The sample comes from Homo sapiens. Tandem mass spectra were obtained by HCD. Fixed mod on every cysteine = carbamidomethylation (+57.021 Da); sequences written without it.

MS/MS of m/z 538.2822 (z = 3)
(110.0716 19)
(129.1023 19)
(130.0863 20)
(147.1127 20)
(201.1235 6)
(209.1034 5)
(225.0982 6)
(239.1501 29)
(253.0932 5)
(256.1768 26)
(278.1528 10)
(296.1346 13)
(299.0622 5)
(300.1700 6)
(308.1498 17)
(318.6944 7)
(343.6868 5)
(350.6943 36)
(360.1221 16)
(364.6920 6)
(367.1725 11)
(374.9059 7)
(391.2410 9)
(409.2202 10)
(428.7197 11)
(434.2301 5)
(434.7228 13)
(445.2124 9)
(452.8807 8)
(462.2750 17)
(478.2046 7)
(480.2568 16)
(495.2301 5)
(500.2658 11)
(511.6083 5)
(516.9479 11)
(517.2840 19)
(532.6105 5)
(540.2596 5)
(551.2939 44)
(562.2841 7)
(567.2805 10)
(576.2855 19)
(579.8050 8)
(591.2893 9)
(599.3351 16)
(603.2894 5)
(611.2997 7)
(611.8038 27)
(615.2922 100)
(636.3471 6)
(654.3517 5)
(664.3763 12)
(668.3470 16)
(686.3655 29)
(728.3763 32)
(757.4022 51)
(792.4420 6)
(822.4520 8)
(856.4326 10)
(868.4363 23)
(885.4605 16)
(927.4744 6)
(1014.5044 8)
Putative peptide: VRPM[+15.9949]DIQASHALMK
How sure: high
Formula: C68H117N21O20S2
Theoretical neutral mass: 1611.8225 Da
Mass error: +1.4 ppm
Bonds covered: 11 of 13
Protein's organism: Homo sapiens
Marked peaks:
(110.0716 19) = imm. H
(129.1023 19) = y1-H2O
(130.0863 20) = y1-NH3
(147.1127 20) = y1
(201.1235 6) = none
(209.1034 5) = HA internal
(225.0982 6) = SH internal
(239.1501 29) = b2-NH3
(253.0932 5) = none
(256.1768 26) = b2
(278.1528 10) = y2
(296.1346 13) = ASH internal
(299.0622 5) = none
(300.1700 6) = y5(2+)
(308.1498 17) = b5(2+)
(318.6944 7) = none
(343.6868 5) = y6(2+)
(350.6943 36) = none
(360.1221 16) = PM[+15.9949]D internal
(364.6920 6) = b6(2+)
(367.1725 11) = ASHA internal
(374.9059 7) = none
(391.2410 9) = y3
(409.2202 10) = SHAL internal
(428.7197 11) = b7(2+)
(434.2301 5) = y8-H2O(2+)
(434.7228 13) = y8-NH3(2+)
(445.2124 9) = none
(452.8807 8) = none
(462.2750 17) = y4
(478.2046 7) = none
(480.2568 16) = none
(495.2301 5) = none
(500.2658 11) = b4
(511.6083 5) = none
(516.9479 11) = precursor-CH4SO(3+)
(517.2840 19) = precursor-CH4SO(3+)+i
(532.6105 5) = precursor-NH3(3+)
(540.2596 5) = none
(551.2939 44) = b5-CH4SO
(562.2841 7) = none
(567.2805 10) = b10-H2O(2+)
(576.2855 19) = b10(2+)
(579.8050 8) = none
(591.2893 9) = none
(599.3351 16) = y5
(603.2894 5) = b11-NH3(2+)
(611.2997 7) = none
(611.8038 27) = b11(2+)
(615.2922 100) = b5
(636.3471 6) = none
(654.3517 5) = none
(664.3763 12) = b6-CH4SO
(668.3470 16) = b12(2+)
(686.3655 29) = y6
(728.3763 32) = b6
(757.4022 51) = y7
(792.4420 6) = b7-CH4SO
(822.4520 8) = none
(856.4326 10) = b7
(868.4363 23) = y8-NH3
(885.4605 16) = y8
(927.4744 6) = b8
(1014.5044 8) = b9